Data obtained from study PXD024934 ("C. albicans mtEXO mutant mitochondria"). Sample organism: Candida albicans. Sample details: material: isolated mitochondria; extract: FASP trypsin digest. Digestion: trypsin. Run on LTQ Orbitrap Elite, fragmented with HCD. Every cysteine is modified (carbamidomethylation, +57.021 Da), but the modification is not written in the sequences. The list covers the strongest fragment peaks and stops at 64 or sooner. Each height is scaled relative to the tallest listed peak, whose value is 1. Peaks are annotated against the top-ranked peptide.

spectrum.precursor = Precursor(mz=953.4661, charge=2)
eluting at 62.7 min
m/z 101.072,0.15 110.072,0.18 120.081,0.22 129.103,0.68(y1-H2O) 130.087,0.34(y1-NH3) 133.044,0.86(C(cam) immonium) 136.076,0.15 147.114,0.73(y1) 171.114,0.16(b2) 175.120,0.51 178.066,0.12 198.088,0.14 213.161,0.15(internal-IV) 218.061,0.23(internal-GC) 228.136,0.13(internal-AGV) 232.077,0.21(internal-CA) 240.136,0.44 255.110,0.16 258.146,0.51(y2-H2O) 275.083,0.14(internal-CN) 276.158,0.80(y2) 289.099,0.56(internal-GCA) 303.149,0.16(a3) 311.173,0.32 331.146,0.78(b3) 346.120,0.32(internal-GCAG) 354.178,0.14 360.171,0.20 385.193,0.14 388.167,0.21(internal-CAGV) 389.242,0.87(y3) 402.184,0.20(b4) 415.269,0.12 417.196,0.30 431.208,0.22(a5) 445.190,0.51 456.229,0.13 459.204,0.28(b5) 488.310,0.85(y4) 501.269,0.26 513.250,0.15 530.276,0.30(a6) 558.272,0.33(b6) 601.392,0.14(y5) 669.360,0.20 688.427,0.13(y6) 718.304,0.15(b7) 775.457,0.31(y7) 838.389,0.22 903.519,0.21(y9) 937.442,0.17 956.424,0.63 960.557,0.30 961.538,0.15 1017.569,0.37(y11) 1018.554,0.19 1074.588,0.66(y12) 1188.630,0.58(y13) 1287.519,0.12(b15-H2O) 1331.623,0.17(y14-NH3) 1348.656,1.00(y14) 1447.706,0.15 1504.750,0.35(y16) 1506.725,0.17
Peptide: IGCAGVCNGGGGASSIVIEK - confident
PTMs: only the fixed ones
Backbone bonds with an ion: 16 of 19
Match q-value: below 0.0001
Protein: Acetyl-CoA acetyltransferase (ERG10, A0A1D8PH52)
Taxon: Candida albicans
Neutral mass: 1904.918 Da